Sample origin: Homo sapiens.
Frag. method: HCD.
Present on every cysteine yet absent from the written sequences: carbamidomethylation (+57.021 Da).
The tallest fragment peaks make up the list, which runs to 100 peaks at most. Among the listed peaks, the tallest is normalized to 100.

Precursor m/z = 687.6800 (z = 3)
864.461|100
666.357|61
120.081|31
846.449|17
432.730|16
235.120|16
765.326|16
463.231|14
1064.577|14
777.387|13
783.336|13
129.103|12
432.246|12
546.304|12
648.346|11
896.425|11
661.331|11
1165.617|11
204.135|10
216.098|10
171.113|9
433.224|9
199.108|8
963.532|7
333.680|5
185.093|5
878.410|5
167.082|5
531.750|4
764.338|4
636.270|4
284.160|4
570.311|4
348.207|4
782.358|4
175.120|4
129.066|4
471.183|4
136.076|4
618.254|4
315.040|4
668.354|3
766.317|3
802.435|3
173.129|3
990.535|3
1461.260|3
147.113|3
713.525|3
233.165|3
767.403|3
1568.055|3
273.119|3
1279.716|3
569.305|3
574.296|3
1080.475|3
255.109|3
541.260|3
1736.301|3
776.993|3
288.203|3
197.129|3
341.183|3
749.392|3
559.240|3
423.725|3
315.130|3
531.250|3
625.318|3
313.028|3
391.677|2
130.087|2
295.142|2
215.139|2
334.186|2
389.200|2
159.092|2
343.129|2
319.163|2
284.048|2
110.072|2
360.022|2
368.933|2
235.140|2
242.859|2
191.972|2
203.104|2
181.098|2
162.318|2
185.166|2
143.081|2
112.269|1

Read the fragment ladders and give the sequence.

The neutral mass calculated from the precursor m/z 687.6800 and charge 3+ is 2060.018 Da.

The y series goes from the C-terminus, and its starting value is water plus a proton (19.018):
y1 147.113: +128.095 = K
y2 204.135: +57.022 = G
y3 319.163: +115.028 = D
y4 432.246: +113.083 = L/I
y5 569.305: +137.059 = H
y6 666.357: +97.052 = P
y7 767.403: +101.046 = T
y8 864.461: +97.058 = P
y9 963.532: +99.071 = V
y10 1064.577: +101.045 = T
y11 1165.617: +101.040 = T
What remains between the final y ion and the whole peptide (MH+)? 895.41 = an unresolved gap

b ladder, starting at 1.007 for a proton, read from the N-terminus:
b2 216.098: +215.091 = perhaps N + T, or Q + S (order unknown)
b3 273.119: +57.021 = G
b ion 636.270: +363.151 = an unresolved gap
b ion 783.336: +147.066 = F
b ion 896.425: +113.089 = L/I

Reading, N- to C-terminus: [gap 215.091]G[gap 363.151]FLTTVPTPHLDGK (unresolved stretches are given as masses). L is written for L/I.

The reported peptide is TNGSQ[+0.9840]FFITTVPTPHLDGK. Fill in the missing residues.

Gap 215.091 -> TN (215.091)
Gap 363.151 -> SQ[+0.9840]F (363.143)
Its calculated mass is 2060.021 Da, and the precursor gives 2060.018.

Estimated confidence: high, 95%
Fragment ions: 110.072 imm. H, 120.081 imm. F, 129.103 y1-H2O, 130.087 y1-NH3, 147.113 y1, 171.113 PT-CO internal, 181.098 PT-H2O internal, 185.093 TT-H2O internal, 197.129 VP internal, 199.108 PT internal, 203.104 TT internal, 204.135 y2, 215.139 IT internal, 216.098 b2, 235.120 PH internal, 255.109 b3-H2O, 273.119 b3, 295.142 FF internal, 319.163 y3, 333.680 y6++, 343.129 b4-NH3, 348.207 PHL internal, 423.725 y8-H2O++, 432.246 y4, 432.730 y8++, 463.231 PHLD internal, 471.183 b5-H2O, 546.304 PTPHL internal, 569.305 y5, 618.254 b6-H2O, 636.270 b6, 648.346 y6-H2O, 661.331 PTPHLD internal, 666.357 y6, 749.392 y7-H2O, 765.326 b7-H2O, 766.317 b7-NH3, 767.403 y7, 783.336 b7, 846.449 y8-H2O, 864.461 y8, 878.410 b8-H2O, 896.425 b8, 963.532 y9, 1064.577 y10, 1165.617 y11